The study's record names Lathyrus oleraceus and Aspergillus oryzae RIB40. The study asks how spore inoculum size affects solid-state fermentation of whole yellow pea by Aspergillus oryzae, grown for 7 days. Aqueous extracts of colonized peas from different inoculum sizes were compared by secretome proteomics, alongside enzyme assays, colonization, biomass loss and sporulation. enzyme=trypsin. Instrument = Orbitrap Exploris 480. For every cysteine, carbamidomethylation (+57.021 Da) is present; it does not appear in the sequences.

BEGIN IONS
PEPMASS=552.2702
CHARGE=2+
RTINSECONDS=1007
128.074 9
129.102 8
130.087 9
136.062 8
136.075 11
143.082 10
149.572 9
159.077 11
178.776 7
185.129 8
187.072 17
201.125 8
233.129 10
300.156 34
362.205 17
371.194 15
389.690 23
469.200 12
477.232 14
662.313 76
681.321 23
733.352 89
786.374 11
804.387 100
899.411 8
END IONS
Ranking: {"ADIAAGQDGTGK": 0.99}
PTMs: none
Molecular formula: C44H74N14O19
Calculated monoisotopic mass: 1102.5255 Da
Mass error: +0.3 ppm
Bond coverage: 6 of 11
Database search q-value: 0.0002
From protein: Ribose-5-phosphate isomerase (AO090023000209, Q2UI33)
Measured neutral mass: 1102.526 Da
Peak identities: 804.387 y9; 733.352 y8; 662.313 y7; 300.156 b3; 362.205 y4; 187.072 b2; 371.194 b4; 477.232 y5; 159.077 a2; 786.374 y9-18; 143.082 internal AA; 130.087 y1-17; 185.129 internal IA; 129.102 y1-18